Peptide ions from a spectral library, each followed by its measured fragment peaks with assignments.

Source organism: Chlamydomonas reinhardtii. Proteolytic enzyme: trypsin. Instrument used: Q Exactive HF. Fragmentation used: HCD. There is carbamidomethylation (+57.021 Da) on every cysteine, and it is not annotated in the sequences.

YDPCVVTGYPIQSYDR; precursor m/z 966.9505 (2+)
(133.044 8) <immonium C(cam)>
(136.076 20) <immonium Y>
(158.093 7) <y1-17>
(167.081 27)
(175.119 72) <y1>
(183.150 15) <internal PI-28>
(211.145 10) <internal PI>
(230.096 35) <internal PC-28>
(232.113 9) <internal CV-28>
(233.093 8)
(258.091 100) <internal PC>
(258.116 6)
(260.108 7) <internal CV>
(266.150 24)
(272.170 6)
(275.117 9)
(279.099 10) <b2>
(282.111 5)
(329.165 10)
(339.204 18) <internal PIQ>
(357.158 48) <internal PCV>
(373.120 11) <internal DPC>
(445.172 4)
(453.207 5) <y3>
(529.353 5)
(540.249 8) <y4>
(658.393 9)
(861.413 6) <y7-17>
(878.437 37) <y7>
(949.488 8)
(1041.509 5) <y8>
(1042.497 6)
(1098.517 27) <y9>
(1099.536 15)
(1155.549 5)
(1199.570 44) <y10>
(1298.640 36) <y11>
(1397.722 10) <y12>
(1558.791 5)
(1916.978 4)
P(correct): 99%